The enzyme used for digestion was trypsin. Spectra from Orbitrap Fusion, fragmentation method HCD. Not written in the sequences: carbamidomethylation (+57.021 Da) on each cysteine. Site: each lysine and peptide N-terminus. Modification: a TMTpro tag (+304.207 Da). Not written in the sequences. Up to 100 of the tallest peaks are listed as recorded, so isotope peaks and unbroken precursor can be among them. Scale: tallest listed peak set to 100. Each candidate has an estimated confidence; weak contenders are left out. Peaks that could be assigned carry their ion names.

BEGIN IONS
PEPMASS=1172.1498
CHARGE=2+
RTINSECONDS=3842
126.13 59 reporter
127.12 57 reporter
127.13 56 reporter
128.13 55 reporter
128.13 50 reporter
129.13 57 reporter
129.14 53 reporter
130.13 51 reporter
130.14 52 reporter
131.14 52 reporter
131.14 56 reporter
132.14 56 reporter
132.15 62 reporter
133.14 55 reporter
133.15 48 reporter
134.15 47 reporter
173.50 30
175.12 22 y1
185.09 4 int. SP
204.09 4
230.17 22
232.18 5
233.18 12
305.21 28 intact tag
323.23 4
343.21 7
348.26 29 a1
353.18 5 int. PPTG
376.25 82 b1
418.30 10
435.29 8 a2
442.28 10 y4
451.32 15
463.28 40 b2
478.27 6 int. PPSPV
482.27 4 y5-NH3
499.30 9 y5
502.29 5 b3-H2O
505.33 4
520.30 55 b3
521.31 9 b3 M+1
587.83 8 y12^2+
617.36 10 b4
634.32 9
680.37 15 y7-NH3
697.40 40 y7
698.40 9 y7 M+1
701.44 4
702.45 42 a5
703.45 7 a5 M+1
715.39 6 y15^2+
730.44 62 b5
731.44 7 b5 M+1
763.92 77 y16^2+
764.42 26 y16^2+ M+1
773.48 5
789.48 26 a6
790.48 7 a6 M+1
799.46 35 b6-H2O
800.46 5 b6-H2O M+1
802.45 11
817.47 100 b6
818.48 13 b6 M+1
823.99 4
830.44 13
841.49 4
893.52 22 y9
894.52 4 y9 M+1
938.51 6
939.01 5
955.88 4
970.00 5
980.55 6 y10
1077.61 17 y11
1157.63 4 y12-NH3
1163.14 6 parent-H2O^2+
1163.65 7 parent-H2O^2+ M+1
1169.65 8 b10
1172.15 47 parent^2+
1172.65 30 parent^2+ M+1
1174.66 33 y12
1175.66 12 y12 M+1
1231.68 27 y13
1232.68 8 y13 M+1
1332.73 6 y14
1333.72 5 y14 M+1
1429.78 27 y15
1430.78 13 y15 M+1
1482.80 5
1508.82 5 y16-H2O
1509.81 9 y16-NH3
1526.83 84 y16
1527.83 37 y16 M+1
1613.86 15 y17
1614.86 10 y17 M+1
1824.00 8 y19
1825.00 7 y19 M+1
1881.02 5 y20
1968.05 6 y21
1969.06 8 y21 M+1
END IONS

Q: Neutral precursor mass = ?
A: By the relation M = (m/z − 1.00728) × 2, M is 2342.285 Da.

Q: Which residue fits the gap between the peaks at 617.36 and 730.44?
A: Subtraction gives 113.08, which matches the residue mass of leucine or isoleucine (L/I) (113.08).

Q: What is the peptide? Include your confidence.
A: ASGPLSPPTGPPSPVPTGPAVR
How sure: very high, 99%
Competing matches: -

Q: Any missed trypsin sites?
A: No missed cleavages.